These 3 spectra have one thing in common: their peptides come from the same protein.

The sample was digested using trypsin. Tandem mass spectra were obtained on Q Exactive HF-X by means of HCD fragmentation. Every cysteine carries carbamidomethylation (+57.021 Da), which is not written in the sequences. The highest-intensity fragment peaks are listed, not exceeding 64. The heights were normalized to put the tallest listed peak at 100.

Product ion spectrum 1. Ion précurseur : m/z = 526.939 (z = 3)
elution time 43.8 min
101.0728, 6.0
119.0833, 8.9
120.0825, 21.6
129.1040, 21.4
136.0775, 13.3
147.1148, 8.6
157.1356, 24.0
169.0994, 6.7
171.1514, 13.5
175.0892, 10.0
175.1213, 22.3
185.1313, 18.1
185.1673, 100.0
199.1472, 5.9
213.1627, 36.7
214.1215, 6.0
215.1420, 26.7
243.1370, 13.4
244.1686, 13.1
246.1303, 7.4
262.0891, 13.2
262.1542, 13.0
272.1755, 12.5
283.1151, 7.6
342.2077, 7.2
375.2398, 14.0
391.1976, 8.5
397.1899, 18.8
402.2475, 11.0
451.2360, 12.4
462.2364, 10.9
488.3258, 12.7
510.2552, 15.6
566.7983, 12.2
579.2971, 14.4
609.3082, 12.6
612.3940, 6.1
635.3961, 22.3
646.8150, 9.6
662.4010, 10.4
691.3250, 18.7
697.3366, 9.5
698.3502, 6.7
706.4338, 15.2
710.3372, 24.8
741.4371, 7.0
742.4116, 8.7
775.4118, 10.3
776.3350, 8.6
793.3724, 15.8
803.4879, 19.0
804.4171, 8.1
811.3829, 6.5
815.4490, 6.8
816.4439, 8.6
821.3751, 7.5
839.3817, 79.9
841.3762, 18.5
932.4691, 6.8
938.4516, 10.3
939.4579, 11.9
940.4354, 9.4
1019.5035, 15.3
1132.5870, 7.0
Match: M[+15.9949]CRPNTPAFILSR
Probability correct: 98%
Fragment matches: 120.0825 is immonium F; 175.1213 is y(1); 262.1542 is y(2); 375.2398 is y(3); 402.2475 is y(7)^2; 488.3258 is y(4); 635.3961 is y(5); 706.4338 is y(6); 776.3350 is b(6); 803.4879 is y(7)
Probably mixed in: LATCLSQLYHESR, 3+, precursor 526.60. Ions: 185.1313 is b(2); 391.1976 is y(3); 691.3250 is y(5); 932.4691 is y(7); 1019.5035 is y(8); 1132.5870 is y(9)

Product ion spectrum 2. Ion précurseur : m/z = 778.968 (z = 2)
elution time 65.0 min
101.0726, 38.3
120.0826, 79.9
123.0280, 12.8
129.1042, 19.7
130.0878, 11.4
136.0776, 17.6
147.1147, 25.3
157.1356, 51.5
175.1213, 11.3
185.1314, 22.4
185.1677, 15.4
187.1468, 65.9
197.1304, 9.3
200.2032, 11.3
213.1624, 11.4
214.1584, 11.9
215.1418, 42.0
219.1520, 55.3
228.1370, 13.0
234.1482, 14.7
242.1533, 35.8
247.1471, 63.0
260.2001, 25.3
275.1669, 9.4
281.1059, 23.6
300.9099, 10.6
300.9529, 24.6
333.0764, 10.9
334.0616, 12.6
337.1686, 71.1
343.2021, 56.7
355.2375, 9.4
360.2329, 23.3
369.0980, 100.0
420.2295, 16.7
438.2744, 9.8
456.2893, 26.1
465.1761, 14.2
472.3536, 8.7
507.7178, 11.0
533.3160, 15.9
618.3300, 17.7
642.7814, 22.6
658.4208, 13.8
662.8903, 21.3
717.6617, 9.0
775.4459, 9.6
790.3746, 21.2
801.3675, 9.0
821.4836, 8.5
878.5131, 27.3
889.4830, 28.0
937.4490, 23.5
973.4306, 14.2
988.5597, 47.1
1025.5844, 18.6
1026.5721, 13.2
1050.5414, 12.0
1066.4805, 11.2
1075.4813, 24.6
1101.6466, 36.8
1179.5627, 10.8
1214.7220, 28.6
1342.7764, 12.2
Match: TIQLIVNLELWSK
Probability correct: 99%
Fragment matches: 101.0726 is immonium Q; 129.1042 is y(1)-H2O; 130.0878 is y(1)-NH3; 147.1147 is y(1); 187.1468 is a(2); 197.1304 is b(2)-H2O; 215.1418 is b(2); 234.1482 is y(2); 343.2021 is b(3); 355.2375 is IQL internal; 420.2295 is y(3); 438.2744 is b(4)-H2O; 456.2893 is b(4); 533.3160 is y(4); 662.8903 is y(11)-H2O^2; 775.4459 is y(6); 889.4830 is y(7); 988.5597 is y(8); 1101.6466 is y(9); 1214.7220 is y(10)

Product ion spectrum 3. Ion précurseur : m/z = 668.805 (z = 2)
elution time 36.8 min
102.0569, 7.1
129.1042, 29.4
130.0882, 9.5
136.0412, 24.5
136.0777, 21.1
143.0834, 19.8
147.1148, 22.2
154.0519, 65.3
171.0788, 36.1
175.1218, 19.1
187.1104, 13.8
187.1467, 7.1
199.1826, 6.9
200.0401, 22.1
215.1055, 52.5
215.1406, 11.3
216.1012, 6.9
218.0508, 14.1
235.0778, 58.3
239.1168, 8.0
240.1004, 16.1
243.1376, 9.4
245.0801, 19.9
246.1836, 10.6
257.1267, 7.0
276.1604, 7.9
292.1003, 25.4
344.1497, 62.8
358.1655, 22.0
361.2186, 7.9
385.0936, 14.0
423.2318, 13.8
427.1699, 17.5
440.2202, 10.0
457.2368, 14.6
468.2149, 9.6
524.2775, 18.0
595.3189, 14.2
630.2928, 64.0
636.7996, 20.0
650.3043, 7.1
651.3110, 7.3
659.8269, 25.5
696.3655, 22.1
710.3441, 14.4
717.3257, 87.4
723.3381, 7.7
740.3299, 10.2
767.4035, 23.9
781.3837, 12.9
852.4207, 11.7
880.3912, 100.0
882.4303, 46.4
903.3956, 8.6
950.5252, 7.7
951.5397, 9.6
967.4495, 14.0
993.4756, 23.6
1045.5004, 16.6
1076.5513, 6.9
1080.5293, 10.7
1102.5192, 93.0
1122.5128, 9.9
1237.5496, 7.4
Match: SM[+15.9949]GYDATATFEK
Probability correct: 90%
Fragment matches: 102.0569 is immonium E; 129.1042 is y(1)-H2O; 130.0882 is y(1)-NH3; 136.0777 is immonium Y; 147.1148 is y(1); 171.0788 is b(2)-CH4SO; 235.0778 is b(2); 276.1604 is y(2); 292.1003 is b(3); 423.2318 is y(3); 524.2775 is y(4); 595.3189 is y(5); 636.7996 is precursor-CH4SO^2; 696.3655 is y(6); 767.4035 is y(7); 882.4303 is y(8); 1045.5004 is y(9); 1102.5192 is y(10)
Probably mixed in: VDELYSPENDR, 2+, precursor 668.81. Ions: 175.1218 is y(1); 215.1055 is b(2); 344.1497 is b(3); 457.2368 is b(4); 630.2928 is y(5); 717.3257 is y(6); 880.3912 is y(7); 993.4756 is y(8); 1237.5496 is y(10)

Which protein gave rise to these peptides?
HPr kinase/phosphorylase (hprK, A0AAW9JVU7, Carnobacterium maltaromaticum).

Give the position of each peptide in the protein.
MCRPNTPAFILSR (79-91), TIQLIVNLELWSK (226-238), SMGYDATATFEK (287-298).

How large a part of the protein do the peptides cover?
That is 38 of 312 residues, so 12%.